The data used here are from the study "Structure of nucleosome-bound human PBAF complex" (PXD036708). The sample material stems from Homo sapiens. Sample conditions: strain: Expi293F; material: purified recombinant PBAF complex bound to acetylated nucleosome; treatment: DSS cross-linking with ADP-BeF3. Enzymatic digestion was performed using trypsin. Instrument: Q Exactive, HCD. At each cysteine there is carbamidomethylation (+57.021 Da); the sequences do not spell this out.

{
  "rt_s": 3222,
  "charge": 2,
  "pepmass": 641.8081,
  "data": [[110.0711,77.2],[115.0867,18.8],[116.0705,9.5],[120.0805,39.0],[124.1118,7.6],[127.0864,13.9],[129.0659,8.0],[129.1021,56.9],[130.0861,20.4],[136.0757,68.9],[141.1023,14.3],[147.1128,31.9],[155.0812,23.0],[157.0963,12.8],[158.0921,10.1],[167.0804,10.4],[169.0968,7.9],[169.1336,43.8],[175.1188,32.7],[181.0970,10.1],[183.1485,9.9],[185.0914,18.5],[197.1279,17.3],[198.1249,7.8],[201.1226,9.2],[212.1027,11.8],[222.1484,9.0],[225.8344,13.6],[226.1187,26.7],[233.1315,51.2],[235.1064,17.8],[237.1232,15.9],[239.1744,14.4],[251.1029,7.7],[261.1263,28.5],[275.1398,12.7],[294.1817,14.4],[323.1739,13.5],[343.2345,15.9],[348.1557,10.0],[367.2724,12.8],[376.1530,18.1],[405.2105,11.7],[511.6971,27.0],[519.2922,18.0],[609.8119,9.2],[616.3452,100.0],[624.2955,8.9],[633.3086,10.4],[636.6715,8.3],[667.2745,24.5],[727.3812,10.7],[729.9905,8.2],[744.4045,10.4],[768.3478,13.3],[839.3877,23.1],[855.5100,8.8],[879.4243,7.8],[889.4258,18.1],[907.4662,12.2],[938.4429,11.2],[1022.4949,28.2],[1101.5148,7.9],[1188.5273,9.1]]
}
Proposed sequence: M[Oxidation]LDYQPPQFK - almost certain, 99%
Mods: oxidation on M1 | Error: -3.7 ppm | Precursor neutral mass: 1281.602 Da | Residues whose order the peaks leave open: M1-L2, P7-Q8
Matched peaks: 120.0805 (Imm-F), 129.1021 (y1-H2O), 130.0861 (y1-NH3), 136.0757 (Imm-Y), 147.1128 (y1), 197.1279 (b2-CH4SO), 198.1249 (internal QP-CO), 226.1187 (internal QP), 233.1315 (a2), 261.1263 (b2), 294.1817 (y2), 323.1739 (internal QPP), 348.1557 (a3), 376.1530 (b3), 405.2105 (y3-NH3), 519.2922 (y4), 609.8119 (prec-CH4SO²⁺), 616.3452 (y5), 667.2745 (b5), 727.3812 (y6-NH3), 744.4045 (y6), 907.4662 (y7), 1022.4949 (y8)